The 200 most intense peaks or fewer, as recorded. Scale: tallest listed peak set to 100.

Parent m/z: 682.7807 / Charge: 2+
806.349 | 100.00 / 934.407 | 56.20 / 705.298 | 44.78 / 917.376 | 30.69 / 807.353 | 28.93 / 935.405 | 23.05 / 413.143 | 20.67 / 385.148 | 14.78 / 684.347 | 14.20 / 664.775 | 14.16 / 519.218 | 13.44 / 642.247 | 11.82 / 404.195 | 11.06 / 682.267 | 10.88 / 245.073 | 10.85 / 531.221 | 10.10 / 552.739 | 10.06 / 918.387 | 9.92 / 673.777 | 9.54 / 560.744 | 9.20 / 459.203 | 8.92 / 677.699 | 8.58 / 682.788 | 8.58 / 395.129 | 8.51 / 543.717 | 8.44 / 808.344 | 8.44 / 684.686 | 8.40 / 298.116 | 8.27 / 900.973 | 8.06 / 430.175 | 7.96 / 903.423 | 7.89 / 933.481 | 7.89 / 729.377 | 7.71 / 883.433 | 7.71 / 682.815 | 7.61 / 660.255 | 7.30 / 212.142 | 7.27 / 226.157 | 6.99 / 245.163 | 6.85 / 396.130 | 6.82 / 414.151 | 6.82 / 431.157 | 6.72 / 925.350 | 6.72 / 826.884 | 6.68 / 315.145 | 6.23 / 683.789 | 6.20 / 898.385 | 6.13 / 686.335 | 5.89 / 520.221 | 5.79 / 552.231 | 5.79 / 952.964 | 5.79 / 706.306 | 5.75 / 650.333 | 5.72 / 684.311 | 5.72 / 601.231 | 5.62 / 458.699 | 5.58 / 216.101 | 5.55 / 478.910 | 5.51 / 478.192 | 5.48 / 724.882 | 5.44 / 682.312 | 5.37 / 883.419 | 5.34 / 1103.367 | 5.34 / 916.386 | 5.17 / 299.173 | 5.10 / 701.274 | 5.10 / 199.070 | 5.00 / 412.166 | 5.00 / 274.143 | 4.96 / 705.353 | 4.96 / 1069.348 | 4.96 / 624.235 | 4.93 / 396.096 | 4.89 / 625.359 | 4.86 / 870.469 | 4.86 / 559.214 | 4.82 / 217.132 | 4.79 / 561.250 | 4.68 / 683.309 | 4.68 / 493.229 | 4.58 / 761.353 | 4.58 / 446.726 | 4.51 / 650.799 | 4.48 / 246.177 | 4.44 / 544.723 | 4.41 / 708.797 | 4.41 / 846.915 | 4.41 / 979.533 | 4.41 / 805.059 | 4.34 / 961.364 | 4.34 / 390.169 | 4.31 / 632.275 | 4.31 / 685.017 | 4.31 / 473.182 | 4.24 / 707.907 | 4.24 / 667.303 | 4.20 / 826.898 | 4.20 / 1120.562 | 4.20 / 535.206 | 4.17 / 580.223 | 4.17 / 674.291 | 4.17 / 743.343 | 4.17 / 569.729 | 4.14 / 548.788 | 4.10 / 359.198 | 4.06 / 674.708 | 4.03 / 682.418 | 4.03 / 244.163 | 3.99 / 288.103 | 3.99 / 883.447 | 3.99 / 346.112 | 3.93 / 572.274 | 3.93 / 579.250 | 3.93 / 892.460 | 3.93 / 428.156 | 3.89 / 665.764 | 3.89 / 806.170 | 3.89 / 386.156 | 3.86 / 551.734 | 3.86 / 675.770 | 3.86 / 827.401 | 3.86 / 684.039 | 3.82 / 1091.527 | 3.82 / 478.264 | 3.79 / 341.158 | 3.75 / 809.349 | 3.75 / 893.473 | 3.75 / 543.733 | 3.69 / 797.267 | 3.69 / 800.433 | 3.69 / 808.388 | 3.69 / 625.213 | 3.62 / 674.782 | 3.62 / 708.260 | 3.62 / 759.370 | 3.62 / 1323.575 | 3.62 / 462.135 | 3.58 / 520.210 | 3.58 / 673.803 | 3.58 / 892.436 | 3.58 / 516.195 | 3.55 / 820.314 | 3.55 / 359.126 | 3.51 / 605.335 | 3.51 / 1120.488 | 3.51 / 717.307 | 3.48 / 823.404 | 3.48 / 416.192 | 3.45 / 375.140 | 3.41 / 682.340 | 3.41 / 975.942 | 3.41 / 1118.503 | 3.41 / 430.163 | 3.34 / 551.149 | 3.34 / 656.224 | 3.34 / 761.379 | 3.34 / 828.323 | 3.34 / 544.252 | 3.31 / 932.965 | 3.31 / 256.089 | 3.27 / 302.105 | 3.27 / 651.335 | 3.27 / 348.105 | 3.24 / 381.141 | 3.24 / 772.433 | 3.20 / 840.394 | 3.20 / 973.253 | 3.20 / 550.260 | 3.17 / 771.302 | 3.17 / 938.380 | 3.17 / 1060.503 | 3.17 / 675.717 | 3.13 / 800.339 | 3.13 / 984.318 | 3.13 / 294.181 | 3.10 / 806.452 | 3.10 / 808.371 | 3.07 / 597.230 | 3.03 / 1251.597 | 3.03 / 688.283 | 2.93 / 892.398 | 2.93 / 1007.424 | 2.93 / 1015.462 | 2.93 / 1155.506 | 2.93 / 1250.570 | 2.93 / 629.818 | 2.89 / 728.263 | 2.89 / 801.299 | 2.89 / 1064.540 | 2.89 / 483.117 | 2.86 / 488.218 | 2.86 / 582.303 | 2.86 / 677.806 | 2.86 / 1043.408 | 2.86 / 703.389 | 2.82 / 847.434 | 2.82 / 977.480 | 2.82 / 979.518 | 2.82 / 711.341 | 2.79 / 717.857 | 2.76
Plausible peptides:
1. EDWQTWDC[Carbamidomethyl]PK [0.99]
PTMs: carbamidomethylation on C8; Formula: C60H81N15O20S; Theoretical neutral mass: 1363.5503 Da; Cleavages seen: 7 of 9; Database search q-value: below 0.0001; Organism: Homo sapiens; Observed mass: 1363.547 Da; Stretches of unproven order: E1-D2, P9-K10
Fragment matches: y6 (806.35), y7 (934.41), y5 (705.30), y7-17 (917.38), y6 13C (807.35), y7 13C (935.41), b3-18 (413.14), y4 (519.22), b5-18 (642.25), y3 (404.20), b2 (245.07), a4 (531.22), y7-17 13C (918.39), p-18^2 (673.78), y8^2 (560.74), y7-17^2 (459.20), b5 (660.26), b3-18 13C (414.15), b3 (431.16), int WQ (315.15), y4 13C (520.22), y8-17^2 (552.23), y5 13C (706.31), y7-18^2 (458.70), b8-18 (1103.37), y7-18 (916.39), b4 (559.21), y8^2 13C (561.25), b7 (961.36), y2 (244.16), y8-18^2 (551.73), y8 (1120.49), int WQT (416.19), b6-18 (828.32), y5-17 (688.28)

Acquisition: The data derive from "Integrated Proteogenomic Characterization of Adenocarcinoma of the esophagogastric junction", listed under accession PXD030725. Source species: Homo sapiens. The sample: material: esophagogastric junction tissue. The enzyme used for digestion was trypsin. Measurements were performed with autoflex as the instrument.